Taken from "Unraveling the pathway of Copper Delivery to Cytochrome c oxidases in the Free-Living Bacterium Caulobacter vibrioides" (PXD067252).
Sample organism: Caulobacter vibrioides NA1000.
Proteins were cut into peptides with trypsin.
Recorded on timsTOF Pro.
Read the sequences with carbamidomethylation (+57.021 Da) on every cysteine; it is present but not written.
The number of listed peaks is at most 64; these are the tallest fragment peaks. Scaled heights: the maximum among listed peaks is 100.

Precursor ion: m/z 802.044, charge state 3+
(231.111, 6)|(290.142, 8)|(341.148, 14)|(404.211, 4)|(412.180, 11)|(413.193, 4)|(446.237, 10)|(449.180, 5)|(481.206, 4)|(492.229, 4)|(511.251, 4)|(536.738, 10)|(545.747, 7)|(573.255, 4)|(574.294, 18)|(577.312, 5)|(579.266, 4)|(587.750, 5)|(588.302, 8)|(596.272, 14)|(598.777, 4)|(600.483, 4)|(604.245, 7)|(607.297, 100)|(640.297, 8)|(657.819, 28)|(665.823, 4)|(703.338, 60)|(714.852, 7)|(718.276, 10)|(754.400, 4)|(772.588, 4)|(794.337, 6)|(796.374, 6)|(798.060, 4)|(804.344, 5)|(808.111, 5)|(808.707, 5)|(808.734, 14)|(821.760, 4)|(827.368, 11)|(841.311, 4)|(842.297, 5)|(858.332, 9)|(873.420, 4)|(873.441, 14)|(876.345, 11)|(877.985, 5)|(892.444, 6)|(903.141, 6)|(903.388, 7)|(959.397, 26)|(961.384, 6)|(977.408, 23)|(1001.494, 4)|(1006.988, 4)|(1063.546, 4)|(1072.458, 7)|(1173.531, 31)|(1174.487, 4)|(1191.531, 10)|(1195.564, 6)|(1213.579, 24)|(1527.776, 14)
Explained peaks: 290.142: y(2), 446.237: y(4), 574.294: y(5), 703.338: y(6), 873.441: y(8), 1001.494: y(9), 1213.579: y(11), 607.297: y(11)^2, 657.819: y(12)^2, 604.245: b(5), 718.276: b(6), 876.345: b(8), 977.408: b(9), 1191.531: b(11), 1195.564: y(11)-H2O, 598.777: y(11)-NH3^2, 892.444: y(17)-NH3^2, 412.180: b(4)-CH4SO, 858.332: b(8)-H2O, 959.397: b(9)-H2O, 1072.458: b(10)-H2O, 1173.531: b(11)-H2O, 1174.487: b(11)-NH3, 796.374: precursor-NH3^3, 341.148: int. PDQ, 511.251: int. PDQAV, 640.297: int. PDQAVE
ID: AM(ox)EQQNGTTLTPDQAVEQGVDR
Confidence: confident
Modifications: oxidation on M2
Monoisotopic mass: 2403.0972 Da
Share of listed intensity explained: 68%
Bonds covered: 12 of 21
From protein: Parvulin-like PPIase (CCNA_01971, A0A0H3C975)
Position in protein: 65-86
Organism: Caulobacter vibrioides